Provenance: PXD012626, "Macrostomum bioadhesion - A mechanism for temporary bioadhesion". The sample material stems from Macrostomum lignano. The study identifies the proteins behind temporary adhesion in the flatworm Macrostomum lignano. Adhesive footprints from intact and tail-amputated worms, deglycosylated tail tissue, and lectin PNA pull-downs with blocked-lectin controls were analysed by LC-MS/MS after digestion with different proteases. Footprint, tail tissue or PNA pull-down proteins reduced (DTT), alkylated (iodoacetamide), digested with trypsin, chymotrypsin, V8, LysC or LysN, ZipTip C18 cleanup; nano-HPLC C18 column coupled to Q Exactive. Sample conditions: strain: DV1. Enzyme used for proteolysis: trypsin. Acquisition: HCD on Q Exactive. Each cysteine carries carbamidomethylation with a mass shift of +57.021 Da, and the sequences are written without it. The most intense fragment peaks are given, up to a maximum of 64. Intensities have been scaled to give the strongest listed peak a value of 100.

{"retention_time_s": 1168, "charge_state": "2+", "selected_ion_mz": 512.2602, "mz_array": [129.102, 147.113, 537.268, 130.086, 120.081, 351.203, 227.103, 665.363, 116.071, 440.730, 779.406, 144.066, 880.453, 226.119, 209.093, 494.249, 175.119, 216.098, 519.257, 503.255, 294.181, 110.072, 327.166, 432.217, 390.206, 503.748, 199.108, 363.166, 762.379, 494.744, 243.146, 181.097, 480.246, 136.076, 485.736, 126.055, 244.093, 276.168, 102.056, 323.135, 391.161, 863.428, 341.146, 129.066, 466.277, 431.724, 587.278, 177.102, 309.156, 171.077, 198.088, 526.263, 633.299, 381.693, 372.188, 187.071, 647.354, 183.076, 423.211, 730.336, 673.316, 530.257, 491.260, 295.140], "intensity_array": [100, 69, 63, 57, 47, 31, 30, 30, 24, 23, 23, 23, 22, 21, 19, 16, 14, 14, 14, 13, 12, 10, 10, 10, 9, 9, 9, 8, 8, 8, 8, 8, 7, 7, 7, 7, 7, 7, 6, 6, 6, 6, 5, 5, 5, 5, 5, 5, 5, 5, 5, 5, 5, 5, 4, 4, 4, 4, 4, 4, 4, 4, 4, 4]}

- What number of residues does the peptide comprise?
  9 residues.

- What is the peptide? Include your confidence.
  [Acetyl]-TTNKGEGFK
Reliability: 99%

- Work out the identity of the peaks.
  102.056 → immonium E
116.071 → a1
120.081 → immonium F
129.102 → y1-H2O
130.086 → y1-NH3
144.066 → b1
147.113 → y1
187.071 → int(GE)
198.088 → int(TN-H2O)
216.098 → int(TN)
227.103 → b2-H2O
243.146 → int(NK)
244.093 → int(GEG)
276.168 → y2-H2O
294.181 → y2
341.146 → b3-H2O
351.203 → y3
372.188 → int(KGEG)
381.693 → y7-NH3++
390.206 → y7++
391.161 → int(GEGF)
431.724 → y8-H2O++
432.217 → y8-NH3++
440.730 → y8++
480.246 → y4
503.255 → prec-H2O++
503.748 → prec-NH3++
519.257 → y5-H2O
526.263 → b5-H2O
537.268 → y5
647.354 → y6-H2O
665.363 → y6
673.316 → b6
730.336 → b7
762.379 → y7-NH3
779.406 → y7
863.428 → y8-NH3
880.453 → y8